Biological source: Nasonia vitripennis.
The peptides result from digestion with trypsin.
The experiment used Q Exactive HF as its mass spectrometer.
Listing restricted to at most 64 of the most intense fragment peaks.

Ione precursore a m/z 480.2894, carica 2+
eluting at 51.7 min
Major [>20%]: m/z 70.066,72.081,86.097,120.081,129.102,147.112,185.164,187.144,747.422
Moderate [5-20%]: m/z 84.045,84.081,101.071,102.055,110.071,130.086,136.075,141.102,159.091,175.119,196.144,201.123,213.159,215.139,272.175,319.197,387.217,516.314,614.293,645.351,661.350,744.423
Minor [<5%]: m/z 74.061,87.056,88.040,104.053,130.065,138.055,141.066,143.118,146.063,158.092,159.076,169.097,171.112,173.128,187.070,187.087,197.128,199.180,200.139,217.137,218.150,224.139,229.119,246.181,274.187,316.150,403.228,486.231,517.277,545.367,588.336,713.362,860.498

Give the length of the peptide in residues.
9 residues.

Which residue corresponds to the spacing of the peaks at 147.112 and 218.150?
The spacing comes out at 71.038. That corresponds to alanine (A), residue mass 71.037.

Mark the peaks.
72.081: V immonium, 74.061: T immonium, 84.081: K-NH3 immonium, 86.097: L/I immonium, 88.040: D immonium, 129.102: y1-H2O+, 130.086: y1-NH3+, 147.112: y1+, 185.164: a2+, 187.144: int. LT-CO, 197.128: int. LT-H2O, 200.139: y2-H2O+, 201.123: y2-NH3+, 213.159: b2+, 215.139: int. LT, 218.150: y2+, 229.119: int. DI, 316.150: int. ISD, 319.197: y3+, 545.367: y5+, 747.422: y7+

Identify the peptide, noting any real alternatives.
VISDILTAK - good, 90%

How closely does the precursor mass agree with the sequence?
Compared with the calculated m/z (480.2922), the error amounts to -5.9 ppm.

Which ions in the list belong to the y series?
y1, y2, y3, y5 and y7.